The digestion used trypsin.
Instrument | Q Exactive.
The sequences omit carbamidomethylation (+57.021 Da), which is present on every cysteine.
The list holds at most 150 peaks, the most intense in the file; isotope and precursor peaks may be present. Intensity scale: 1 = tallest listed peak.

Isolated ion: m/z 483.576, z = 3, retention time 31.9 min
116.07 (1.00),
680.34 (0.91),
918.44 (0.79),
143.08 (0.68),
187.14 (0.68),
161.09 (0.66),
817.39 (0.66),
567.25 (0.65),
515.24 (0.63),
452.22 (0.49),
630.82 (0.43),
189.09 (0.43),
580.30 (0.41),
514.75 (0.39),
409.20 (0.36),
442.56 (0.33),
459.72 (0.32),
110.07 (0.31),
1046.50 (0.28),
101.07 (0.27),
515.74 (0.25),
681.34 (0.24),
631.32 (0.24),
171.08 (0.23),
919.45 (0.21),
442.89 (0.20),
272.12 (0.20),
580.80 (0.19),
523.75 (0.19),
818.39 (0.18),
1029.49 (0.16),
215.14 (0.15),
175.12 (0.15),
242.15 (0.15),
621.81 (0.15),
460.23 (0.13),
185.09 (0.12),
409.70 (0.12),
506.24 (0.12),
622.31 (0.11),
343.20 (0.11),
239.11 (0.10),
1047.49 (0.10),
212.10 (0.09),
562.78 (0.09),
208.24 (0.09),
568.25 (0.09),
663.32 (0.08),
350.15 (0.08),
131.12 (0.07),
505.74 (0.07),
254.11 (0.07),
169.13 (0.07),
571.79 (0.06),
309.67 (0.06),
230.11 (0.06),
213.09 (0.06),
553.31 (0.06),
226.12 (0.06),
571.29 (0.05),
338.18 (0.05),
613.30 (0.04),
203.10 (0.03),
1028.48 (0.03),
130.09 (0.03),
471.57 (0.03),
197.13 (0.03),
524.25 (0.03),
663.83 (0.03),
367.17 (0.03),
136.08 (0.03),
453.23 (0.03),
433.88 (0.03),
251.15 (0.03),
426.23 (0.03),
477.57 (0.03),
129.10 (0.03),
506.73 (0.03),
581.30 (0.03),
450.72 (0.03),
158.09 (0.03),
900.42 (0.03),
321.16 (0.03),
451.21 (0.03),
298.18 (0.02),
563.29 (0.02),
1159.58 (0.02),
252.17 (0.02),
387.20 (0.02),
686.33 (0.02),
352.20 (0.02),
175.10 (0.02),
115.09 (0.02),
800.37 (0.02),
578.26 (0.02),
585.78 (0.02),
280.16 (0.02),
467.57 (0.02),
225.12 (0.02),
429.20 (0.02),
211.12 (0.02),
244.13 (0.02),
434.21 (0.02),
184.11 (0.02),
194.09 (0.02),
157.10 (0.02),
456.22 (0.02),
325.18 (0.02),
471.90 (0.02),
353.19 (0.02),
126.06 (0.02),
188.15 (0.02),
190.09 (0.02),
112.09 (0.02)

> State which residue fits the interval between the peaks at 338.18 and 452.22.
That is a gap of 114.04, so it matches asparagine (N) (residue mass 114.04).

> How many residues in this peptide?
12 residues long.

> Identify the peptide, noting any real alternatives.
STTLQTHLDNYR, 99%

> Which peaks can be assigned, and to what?
immonium Q at 101.07 | immonium H at 110.07 | immonium R-NH3 at 112.09 | immonium Y at 136.08 | y1-NH3 at 158.09 | a2 at 161.09 | b2-H2O at 171.08 | y1 at 175.12 | int TT-H2O at 185.09 | int TL-CO at 187.14 | int TL-CO 13C at 188.15 | b2 at 189.09 | b2 13C at 190.09 | int TL-H2O at 197.13 | int TT at 203.10 | int TH-CO at 211.12 | int QT-H2O at 212.10 | int TL at 215.14 | int QT at 230.11 | int TH at 239.11 | int LQ at 242.15 | int HL at 251.15 | b3-H2O at 272.12 | y2-NH3 at 321.16 | int TLQ-H2O at 325.18 | y2 at 338.18 | int TLQ at 343.20 | int THL at 352.20 | int QTH at 367.17 | y9^3+ at 387.20 | y6^2+ at 409.20 | y6^2+ 13C at 409.70 | y3-H2O at 434.21 | y7-H2O^2+ at 450.72 | y7-NH3^2+ at 451.21 | y3 at 452.22 | y3 13C at 453.23 | y7^2+ at 459.72 | y7^2+ 13C at 460.23 | p-H2O^3+ at 477.57 | y8-H2O^2+ at 514.75 | y8-NH3^2+ at 515.24 | y8-NH3^2+ 13C at 515.74 | y8^2+ at 523.75 | y8^2+ 13C at 524.25 | y4 at 567.25 | y4 13C at 568.25 | y9-H2O^2+ at 571.29 | y9-NH3^2+ at 571.79 | y9^2+ at 580.30 | y9^2+ 13C at 580.80 | y9^2+ 13C2 at 581.30 | y10-H2O^2+ at 621.81 | y10-H2O^2+ 13C at 622.31 | y10^2+ at 630.82 | y10^2+ 13C at 631.32 | y5 at 680.34 | y5 13C at 681.34 | y6-NH3 at 800.37 | y6 at 817.39 | y6 13C at 818.39 | y7-H2O at 900.42 | y7 at 918.44 | y7 13C at 919.45 | y8-H2O at 1028.48 | y8 at 1046.50 | y9 at 1159.58